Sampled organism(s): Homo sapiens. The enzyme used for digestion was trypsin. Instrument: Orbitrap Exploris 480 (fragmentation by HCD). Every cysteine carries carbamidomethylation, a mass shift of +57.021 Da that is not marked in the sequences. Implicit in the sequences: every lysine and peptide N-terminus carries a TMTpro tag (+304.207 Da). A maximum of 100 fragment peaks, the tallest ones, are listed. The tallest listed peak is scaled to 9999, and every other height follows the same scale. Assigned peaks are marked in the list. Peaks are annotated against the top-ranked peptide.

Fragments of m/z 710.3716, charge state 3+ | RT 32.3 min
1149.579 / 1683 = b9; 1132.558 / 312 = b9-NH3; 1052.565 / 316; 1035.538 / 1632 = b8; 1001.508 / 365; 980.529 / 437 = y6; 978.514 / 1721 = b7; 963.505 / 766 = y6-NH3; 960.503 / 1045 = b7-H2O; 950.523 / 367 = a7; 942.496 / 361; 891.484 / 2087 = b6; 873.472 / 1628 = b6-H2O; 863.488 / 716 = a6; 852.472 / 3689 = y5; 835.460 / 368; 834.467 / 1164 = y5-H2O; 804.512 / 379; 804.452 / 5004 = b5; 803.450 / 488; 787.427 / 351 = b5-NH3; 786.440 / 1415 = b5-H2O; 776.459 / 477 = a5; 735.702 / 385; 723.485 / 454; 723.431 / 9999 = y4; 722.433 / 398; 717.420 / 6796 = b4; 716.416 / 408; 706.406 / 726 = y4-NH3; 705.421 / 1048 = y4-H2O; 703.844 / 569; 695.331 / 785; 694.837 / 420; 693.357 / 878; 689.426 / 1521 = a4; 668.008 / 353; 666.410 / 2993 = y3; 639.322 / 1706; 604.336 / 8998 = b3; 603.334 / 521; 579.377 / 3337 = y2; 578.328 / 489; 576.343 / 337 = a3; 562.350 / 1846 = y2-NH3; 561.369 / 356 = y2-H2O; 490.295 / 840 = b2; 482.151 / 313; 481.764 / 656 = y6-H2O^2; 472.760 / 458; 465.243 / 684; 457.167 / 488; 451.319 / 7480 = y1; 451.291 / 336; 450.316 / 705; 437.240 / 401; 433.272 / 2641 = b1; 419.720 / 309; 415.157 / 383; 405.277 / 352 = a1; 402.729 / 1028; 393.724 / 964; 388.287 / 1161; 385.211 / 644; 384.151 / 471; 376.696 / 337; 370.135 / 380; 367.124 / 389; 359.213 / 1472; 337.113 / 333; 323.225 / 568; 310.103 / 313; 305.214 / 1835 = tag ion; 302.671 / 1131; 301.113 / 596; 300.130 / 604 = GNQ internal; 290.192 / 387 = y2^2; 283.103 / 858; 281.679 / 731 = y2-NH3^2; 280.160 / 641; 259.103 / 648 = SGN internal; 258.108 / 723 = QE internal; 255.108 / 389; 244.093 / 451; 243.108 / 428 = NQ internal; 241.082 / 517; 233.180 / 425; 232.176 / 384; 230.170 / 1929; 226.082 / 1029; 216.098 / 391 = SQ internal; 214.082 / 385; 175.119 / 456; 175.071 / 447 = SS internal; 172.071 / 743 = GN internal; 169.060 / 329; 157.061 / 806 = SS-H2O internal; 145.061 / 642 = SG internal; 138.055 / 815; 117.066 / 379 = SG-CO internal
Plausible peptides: {"QGNLSSSGNQEGSQK": "99%"}
Molecular formula: C74[13C]14H147N23[15N]4O33; Theoretical neutral mass: 2128.1006 Da; Precursor error: -3.6 ppm; Intensity explained: 72%; Cleavages seen: 14 of 14; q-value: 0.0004; Protein match: Filaggrin-2 (FLG2, Q5D862); Protein's organism: Homo sapiens; Residues whose order the peaks leave open: none